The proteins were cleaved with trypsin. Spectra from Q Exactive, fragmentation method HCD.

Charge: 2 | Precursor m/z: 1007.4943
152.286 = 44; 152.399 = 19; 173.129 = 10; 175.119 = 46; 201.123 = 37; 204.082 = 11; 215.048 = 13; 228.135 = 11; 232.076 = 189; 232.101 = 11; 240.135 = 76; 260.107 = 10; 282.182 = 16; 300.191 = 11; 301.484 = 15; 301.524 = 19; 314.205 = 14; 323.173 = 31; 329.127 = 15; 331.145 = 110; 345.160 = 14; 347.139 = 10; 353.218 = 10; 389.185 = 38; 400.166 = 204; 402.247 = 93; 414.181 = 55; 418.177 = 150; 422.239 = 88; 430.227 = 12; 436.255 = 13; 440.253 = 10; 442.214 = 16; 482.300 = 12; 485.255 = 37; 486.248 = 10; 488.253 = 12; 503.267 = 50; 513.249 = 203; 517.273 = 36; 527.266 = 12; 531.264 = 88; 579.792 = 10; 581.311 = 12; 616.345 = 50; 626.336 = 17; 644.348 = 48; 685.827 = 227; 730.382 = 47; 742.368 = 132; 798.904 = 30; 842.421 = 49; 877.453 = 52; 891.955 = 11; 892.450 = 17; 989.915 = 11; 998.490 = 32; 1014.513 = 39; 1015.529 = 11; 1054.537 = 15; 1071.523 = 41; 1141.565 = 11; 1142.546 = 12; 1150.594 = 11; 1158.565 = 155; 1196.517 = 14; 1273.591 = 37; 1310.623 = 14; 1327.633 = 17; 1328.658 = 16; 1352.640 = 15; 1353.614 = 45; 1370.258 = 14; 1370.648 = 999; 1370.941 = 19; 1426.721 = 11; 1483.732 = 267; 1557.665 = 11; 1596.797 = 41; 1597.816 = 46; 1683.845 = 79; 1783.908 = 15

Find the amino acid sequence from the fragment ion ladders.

The neutral mass of the precursor (m/z 1007.4943, 2+) is 2012.974 Da.

Stepping through the y ions from the C-terminus, beginning from water plus a proton (19.018):
y1 175.119: +156.101 = R
y3 402.247: +227.128 = a gap, perhaps A + R, or L/I + N, or Q + V
y4 517.273: +115.026 = D
y5 616.345: +99.072 = V
y6 730.382: +114.037 = N
y7 877.453: +147.071 = F
y8 1014.513: +137.060 = H
y9 1071.523: +57.010 = G
y10 1158.565: +87.042 = S
y11 1273.591: +115.026 = D
y12 1370.648: +97.057 = P
y13 1483.732: +113.084 = L/I
y14 1596.797: +113.065 = L/I
y15 1683.845: +87.048 = S
Whole peptide (MH+) minus the last y ion: 330.14 = a stretch of undetermined residues

b ions: N-terminus first, starting mass one proton (1.007):
b2 232.076: +231.069 = a gap, perhaps A + C(+57.02)
b3 331.145: +99.069 = V
b4 418.177: +87.032 = S
b5 531.264: +113.087 = L/I
b6 644.348: +113.084 = L/I

Combined: <gap 231.069>VSLLPDSGHFNVD<gap 227.128>R. These steps give only the mass of each gap. Read L as L or I.

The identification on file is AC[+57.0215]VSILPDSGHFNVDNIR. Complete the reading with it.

231.069 Da is AC[+57.0215], whose residues add up to 231.068.
227.128 Da is NI, whose residues add up to 227.127.
Calculated mass 2012.974 Da; observed 2012.974 Da.

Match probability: 99%
Annotated peaks: 173.129 is internal-SI-28 | 175.119 is y(1) | 201.123 is internal-SI | 204.082 is a(2) | 228.135 is internal-NI | 232.076 is b(2) | 260.107 is internal-C[+57.0215]V | 282.182 is internal-VSI-18 | 300.191 is internal-VSI | 314.205 is internal-SIL | 329.127 is internal-C[+57.0215]VS-18 | 331.145 is b(3) | 347.139 is internal-C[+57.0215]VS | 400.166 is b(4)-18 | 402.247 is y(3) | 418.177 is b(4) | 503.267 is a(5) | 513.249 is b(5)-18 | 517.273 is y(4) | 527.266 is y(9)-18^2 | 531.264 is b(5) | 579.792 is y(10)^2 | 616.345 is y(5) | 626.336 is b(6)-18 | 644.348 is b(6) | 685.827 is y(12)^2 | 730.382 is y(6) | 742.368 is y(13)^2 | 798.904 is y(14)^2 | 842.421 is y(15)^2 | 877.453 is y(7) | 891.955 is y(16)^2 | 892.450 is y(16)^2+i | 998.490 is parent-18^2 | 1014.513 is y(8) | 1071.523 is y(9) | 1158.565 is y(10) | 1273.591 is y(11) | 1352.640 is y(12)-18 | 1353.614 is y(12)-17 | 1370.648 is y(12) | 1483.732 is y(13) | 1596.797 is y(14) | 1683.845 is y(15)